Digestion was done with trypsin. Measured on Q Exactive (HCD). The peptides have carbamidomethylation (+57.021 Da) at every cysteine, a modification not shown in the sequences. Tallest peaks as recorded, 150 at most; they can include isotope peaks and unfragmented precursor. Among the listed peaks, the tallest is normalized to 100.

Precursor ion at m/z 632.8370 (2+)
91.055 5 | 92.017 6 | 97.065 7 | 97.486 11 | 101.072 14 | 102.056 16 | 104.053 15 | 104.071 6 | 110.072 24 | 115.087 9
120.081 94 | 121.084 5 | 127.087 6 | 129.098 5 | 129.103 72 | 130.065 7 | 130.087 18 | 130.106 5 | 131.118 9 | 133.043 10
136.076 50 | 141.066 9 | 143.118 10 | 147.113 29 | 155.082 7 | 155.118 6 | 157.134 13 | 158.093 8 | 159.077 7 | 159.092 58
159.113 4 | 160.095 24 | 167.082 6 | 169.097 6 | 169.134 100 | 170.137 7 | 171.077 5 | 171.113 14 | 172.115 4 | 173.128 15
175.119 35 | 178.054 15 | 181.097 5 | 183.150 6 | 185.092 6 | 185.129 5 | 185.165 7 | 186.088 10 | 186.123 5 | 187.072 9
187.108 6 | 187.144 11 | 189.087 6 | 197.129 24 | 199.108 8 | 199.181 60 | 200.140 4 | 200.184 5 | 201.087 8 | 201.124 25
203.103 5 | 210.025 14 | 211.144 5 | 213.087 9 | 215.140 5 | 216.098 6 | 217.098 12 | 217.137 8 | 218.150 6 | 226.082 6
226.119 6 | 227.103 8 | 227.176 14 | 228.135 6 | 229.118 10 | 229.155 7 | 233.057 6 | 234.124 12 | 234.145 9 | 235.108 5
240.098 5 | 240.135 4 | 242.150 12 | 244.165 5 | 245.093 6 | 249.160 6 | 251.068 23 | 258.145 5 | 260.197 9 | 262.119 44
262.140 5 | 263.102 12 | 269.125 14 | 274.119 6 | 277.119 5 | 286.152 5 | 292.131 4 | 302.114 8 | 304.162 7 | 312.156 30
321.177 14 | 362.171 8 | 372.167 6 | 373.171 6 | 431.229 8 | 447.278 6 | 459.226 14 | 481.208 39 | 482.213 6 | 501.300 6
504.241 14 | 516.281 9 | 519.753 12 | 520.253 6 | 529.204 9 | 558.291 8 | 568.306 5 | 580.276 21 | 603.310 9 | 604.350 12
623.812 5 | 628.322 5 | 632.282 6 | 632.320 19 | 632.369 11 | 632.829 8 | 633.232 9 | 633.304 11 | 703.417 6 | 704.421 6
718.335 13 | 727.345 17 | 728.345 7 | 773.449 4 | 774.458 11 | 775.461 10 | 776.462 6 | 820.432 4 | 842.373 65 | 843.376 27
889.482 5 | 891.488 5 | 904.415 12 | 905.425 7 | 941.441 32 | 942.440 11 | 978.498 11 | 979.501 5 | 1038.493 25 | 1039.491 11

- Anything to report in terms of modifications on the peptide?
  Nope.

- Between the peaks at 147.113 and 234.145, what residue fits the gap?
  The gap is 87.032, which matches serine (S), residue mass 87.032.

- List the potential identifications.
  #1 ILPVDFVCSSK, 0.99

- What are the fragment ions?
  147.113 -> y1, 234.145 -> y2, 321.177 -> y3, 481.208 -> y4, 580.276 -> y5, 727.345 -> y6, 842.373 -> y7, 941.441 -> y8, 1038.493 -> y9, 519.753 -> y9^2+, 227.176 -> b2, 129.103 -> y1-18, 130.087 -> y1-17, 199.181 -> a2, 312.156 -> int(PVD), 362.171 -> int(VDF), 459.226 -> int(PVDF), 558.291 -> int(PVDFV), 120.081 -> immonium F, 133.043 -> immonium C(cam), 121.084 -> immonium F iso1, 130.106 -> y1-18 iso1, 200.184 -> a2 iso1, 482.213 -> y4 iso1, 520.253 -> y9^2+ iso1, 728.345 -> y6 iso1, 843.376 -> y7 iso1, 942.440 -> y8 iso1, 1039.491 -> y9 iso1

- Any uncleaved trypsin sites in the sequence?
  There are none.